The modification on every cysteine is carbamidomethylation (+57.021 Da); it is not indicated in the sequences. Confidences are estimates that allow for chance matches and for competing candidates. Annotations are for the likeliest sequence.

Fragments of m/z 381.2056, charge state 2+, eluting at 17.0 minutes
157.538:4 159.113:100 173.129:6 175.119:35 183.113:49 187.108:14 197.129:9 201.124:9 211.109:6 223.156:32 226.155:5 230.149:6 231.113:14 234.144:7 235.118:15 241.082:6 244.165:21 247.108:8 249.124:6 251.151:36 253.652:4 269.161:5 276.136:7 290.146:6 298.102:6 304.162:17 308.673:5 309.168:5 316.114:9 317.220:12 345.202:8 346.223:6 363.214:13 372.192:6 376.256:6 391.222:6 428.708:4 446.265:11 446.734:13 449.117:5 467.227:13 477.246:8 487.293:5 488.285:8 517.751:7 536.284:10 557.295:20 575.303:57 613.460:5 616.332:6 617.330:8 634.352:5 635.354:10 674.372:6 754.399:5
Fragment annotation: 317.220 [y3], 446.265 [y4], 575.303 [y5], 674.372 [y6], 187.108 [b2], 557.295 [y5-H2O], 159.113 [a2], 298.102 [internal EEG-H2O], 316.114 [internal EEG]
Top hit: SVEEGLK (fairly confident, 90%)
Modified residues: none | Elemental formula: C32H56N8O13 | Theoretical neutral mass: 760.3967 Da | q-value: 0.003 | Protein match: Carbamoyl phosphate synthase large chain, N-terminal section (carB1, O67869) | Species: Aquifex aeolicus | Neutral mass: 760.397 Da | Order taken from the database: G5-K7

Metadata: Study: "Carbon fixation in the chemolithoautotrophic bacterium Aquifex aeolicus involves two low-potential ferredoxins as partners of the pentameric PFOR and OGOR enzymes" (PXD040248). Sampled organism(s): Aquifex aeolicus. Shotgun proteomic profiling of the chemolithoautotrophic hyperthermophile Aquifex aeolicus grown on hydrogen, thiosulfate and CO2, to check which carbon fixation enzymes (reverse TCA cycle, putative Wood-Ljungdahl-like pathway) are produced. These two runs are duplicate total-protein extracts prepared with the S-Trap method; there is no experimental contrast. Recorded for this sample: strain: VF5; material: cells; medium: SME mineral medium with H2/CO2 and thiosulfate; time: late exponential phase; extract: soluble fraction. The sample was digested using trypsin. Instrument and fragmentation method: Q Exactive, HCD.